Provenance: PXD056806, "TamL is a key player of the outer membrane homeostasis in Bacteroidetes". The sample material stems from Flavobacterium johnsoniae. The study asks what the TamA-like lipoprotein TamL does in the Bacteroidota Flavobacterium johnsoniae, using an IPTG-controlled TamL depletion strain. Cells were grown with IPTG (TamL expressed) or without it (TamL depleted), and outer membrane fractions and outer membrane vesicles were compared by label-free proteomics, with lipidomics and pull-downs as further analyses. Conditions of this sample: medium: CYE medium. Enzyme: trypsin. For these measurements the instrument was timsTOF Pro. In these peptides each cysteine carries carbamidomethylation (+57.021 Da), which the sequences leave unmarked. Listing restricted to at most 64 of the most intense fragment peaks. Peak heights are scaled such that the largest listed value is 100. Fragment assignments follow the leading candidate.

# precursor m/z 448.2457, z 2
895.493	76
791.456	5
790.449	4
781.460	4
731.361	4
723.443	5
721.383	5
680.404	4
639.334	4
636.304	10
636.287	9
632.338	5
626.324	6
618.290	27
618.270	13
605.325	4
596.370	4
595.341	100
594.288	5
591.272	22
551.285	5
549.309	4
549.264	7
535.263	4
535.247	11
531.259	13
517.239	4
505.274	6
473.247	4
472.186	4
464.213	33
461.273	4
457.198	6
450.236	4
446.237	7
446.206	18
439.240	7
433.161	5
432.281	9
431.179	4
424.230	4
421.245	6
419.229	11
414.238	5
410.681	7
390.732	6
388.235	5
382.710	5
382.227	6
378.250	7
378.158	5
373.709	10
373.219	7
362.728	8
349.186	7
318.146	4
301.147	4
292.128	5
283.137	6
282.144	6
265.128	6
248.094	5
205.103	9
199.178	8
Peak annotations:
432.281,y4
595.341,y5
723.443,y6
390.732,y7 2+
301.147,b3
464.213,b4
535.247,b5
636.304,b6
382.227,y7-NH3 2+
283.137,b3-H2O
446.206,b4-H2O
517.239,b5-H2O
618.290,b6-H2O
731.361,b7-H2O
439.240,prec-H2O 2+
349.186,internal-GKY
Peptide: DGKYATIK - confident, 99%
Mods: none | Elemental formula: C40H66N10O13 | Protein match: Large ribosomal subunit protein uL2 (rplB, A5FMZ7) | Location: 168-175 | Measured neutral mass: 894.477 Da | Stretches of unproven order: I7-K8